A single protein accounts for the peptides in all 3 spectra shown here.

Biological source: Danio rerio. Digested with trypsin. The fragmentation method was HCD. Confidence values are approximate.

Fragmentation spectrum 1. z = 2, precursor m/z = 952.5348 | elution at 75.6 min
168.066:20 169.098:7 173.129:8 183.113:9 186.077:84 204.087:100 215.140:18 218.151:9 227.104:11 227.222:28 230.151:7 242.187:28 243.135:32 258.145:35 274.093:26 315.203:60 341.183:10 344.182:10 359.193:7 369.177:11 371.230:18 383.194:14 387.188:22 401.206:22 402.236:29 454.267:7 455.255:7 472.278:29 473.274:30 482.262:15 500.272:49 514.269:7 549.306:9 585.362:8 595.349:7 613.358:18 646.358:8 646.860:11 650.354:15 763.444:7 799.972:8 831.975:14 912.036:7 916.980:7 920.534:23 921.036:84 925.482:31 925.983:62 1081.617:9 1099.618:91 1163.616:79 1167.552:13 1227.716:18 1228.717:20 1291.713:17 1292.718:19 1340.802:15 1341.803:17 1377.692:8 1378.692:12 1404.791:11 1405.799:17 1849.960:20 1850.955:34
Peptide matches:
  IETGVLKPGM[+15.9949]VLTFSPAK (prob. 98%)
Fragment matches: a2 215.140; y2 218.151; b2 243.135; int. TGV 258.145; y3 315.203; b3 344.182; int. TGVL 371.230; b4-H2O 383.194; int. ETGV 387.188; b4 401.206; y4 402.236; a5 472.278; b5-H2O 482.262; b5 500.272; int. PGM[+15.9949]VL 514.269; y5 549.306; a6 585.362; b6-H2O 595.349; b6 613.358; y12(2+) 646.358; y12(2+) M+1 646.860; y6 650.354; y7 763.444; precursor-CH4SO(2+) 920.534; y11-CH4SO 1099.618; y11 1163.616; y12-CH4SO 1227.716; y12-CH4SO M+1 1228.717; y12 1291.713; y12 M+1 1292.718; y13-CH4SO 1340.802; y13-CH4SO M+1 1341.803; y13 1404.791; y13 M+1 1405.799

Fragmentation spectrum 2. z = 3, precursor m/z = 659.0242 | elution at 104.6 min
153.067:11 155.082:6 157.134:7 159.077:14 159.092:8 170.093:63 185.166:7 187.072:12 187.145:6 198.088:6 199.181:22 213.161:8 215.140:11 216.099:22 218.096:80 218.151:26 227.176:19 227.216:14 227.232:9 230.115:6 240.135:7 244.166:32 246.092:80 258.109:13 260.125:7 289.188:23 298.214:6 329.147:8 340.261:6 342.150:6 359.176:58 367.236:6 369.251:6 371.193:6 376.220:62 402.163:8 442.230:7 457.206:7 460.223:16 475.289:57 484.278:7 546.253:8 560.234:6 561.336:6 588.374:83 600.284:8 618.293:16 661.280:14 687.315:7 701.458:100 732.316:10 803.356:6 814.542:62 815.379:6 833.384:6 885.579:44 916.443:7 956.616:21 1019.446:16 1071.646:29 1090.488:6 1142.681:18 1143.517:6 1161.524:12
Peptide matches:
  NMITGTSQADAALLIVSAAK (prob. 99%)
Fragment matches: int. TG 159.077; int. IV-CO 185.166; int. AD 187.072; int. IT-CO 187.145; int. SQ-H2O 198.088; int. LL-CO 199.181; int. IV 213.161; int. IT 215.140; int. SQ 216.099; a2 218.096; y2 218.151; int. LL 227.176; int. SAA 230.115; b2 246.092; int. ADA 258.109; int. TGT 260.125; y3 289.188; int. ALL 298.214; int. ADAA 329.147; int. LLI 340.261; b3-NH3 342.150; b3 359.176; int. AALL 369.251; int. DAAL 371.193; y4 376.220; int. SQAD 402.163; b4 460.223; y5 475.289; y6 588.374; b6-H2O 600.284; b6 618.293; b7-H2O 687.315; y7 701.458; y8 814.542; b8-H2O 815.379; b8 833.384; y9 885.579; y10 956.616; b10 1019.446; y11 1071.646; b11 1090.488; y12 1142.681; b12-H2O 1143.517; b12 1161.524

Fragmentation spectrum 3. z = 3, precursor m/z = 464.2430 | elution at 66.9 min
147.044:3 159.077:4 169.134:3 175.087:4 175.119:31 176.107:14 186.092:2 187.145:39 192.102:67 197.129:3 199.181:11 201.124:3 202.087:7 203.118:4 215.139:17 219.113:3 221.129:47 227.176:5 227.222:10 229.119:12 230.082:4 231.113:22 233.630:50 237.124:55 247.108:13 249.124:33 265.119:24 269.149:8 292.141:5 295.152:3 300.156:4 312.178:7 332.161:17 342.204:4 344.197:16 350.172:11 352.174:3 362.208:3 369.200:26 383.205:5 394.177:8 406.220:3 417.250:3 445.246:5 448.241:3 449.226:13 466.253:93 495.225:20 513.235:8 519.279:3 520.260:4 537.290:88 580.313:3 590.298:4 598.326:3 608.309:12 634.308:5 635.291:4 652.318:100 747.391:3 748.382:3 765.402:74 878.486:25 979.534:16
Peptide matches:
  YTFTIIDAPGHR (prob. 99%)
Fragment matches: y1 175.119; int. TI-CO 187.145; int. TI-H2O 197.129; int. II-CO 199.181; int. ID-CO 201.124; int. TI 215.139; int. TF-CO 221.129; int. II 227.176; int. ID 229.119; int. TF-H2O 231.113; y4(2+) 233.630; a2 237.124; b2-H2O 247.108; int. TF 249.124; b2 265.119; y5(2+) 269.149; int. PGH 292.141; y2-NH3 295.152; int. IDA 300.156; y2 312.178; int. TFT-H2O 332.161; int. IID 342.204; int. FTI-H2O 344.197; int. TFT 350.172; y3-NH3 352.174; int. FTI 362.208; y3 369.200; y7(2+) 383.205; b3-H2O 394.177; y4-H2O 448.241; y4-NH3 449.226; y4 466.253; b4-H2O 495.225; b4 513.235; y5-NH3 520.260; y5 537.290; b5-H2O 608.309; y6-H2O 634.308; y6-NH3 635.291; y6 652.318; y7-H2O 747.391; y7-NH3 748.382; y7 765.402; y8 878.486; y9 979.534

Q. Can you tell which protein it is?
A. Elongation factor 1-alpha (eef1a1l3, Q7ZWA1).

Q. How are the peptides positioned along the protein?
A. YTFTIIDAPGHR (110-121), NMITGTSQADAALLIVSAAK (126-145), IETGVLKPGMVLTFSPAK (292-309).

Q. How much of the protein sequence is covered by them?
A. Coverage 10% (50/483 residues).